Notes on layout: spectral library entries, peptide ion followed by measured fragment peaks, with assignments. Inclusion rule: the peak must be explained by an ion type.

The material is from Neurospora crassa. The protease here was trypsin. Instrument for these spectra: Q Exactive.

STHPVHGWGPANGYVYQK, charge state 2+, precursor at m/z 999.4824
110.072[100.00%] immonium H
129.103[30.14%] y1-H2O
130.087[12.67%] y1-NH3
136.076[50.70%] immonium Y
147.113[21.02%] y1
235.120[12.45%] int. HP
257.162[19.86%] y2-H2O
258.145[35.22%] y2-NH3
275.172[13.98%] y2
292.130[18.45%] int. YQ
308.135[22.05%] b3-H2O
326.147[54.19%] b3
334.188[16.38%] int. HPV
335.135[7.74%] int. NGY
438.236[56.50%] y3
494.272[13.19%] a5
522.268[18.55%] b5
537.302[15.23%] y4
621.293[7.72%] b12++
631.330[19.13%] a6
649.806[24.16%] b13++
659.325[17.24%] b6
731.332[17.07%] b14++
757.386[7.68%] y6
902.428[20.09%] b8
959.437[7.72%] b9
1039.500[13.57%] y9
1096.532[14.65%] y10
1339.624[12.84%] y12
Conf.: 99%

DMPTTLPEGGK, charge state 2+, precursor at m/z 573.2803
129.103[100.00%] y1-H2O
219.080[19.89%] a2
261.157[14.71%] y3
450.249[4.97%] y9++
469.239[6.66%] y5-H2O
487.253[52.78%] y5
600.337[8.53%] y6
701.386[14.79%] y7
802.430[15.75%] y8
Conf.: 99%